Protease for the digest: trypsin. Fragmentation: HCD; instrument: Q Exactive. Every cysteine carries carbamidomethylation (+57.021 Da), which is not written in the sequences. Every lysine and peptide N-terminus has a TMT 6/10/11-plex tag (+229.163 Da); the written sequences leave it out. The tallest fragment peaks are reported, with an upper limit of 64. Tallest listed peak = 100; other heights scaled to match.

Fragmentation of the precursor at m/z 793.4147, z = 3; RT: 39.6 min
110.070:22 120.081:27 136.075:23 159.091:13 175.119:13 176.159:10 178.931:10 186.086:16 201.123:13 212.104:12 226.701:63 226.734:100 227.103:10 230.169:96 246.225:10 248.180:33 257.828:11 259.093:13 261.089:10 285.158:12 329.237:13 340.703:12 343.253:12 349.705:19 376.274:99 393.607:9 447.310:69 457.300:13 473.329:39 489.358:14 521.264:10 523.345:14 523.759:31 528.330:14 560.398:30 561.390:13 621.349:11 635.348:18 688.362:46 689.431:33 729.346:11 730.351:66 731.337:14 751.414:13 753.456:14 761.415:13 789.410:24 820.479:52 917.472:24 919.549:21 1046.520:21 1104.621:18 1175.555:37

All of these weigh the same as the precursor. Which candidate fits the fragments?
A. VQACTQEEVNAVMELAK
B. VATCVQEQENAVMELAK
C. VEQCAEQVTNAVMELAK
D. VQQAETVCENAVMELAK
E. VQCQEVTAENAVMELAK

Answer: A (VQACTQEEVNAVMELAK). Matching the b and y ions to the spectrum gives 15 for A, 8 for B, 8 for C, 9 for D and 9 for E.

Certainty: confident
Annotation: 230.169 -> intact tag, 285.158 -> int. VNA, 329.237 -> b(1), 376.274 -> y(1), 447.310 -> y(2), 457.300 -> b(2), 528.330 -> b(3), 560.398 -> y(3), 688.362 -> b(4), 689.431 -> y(4), 761.415 -> a(5), 789.410 -> b(5), 820.479 -> y(5), 917.472 -> b(6), 919.549 -> y(6), 1046.520 -> b(7), 1104.621 -> y(8), 1175.555 -> b(8)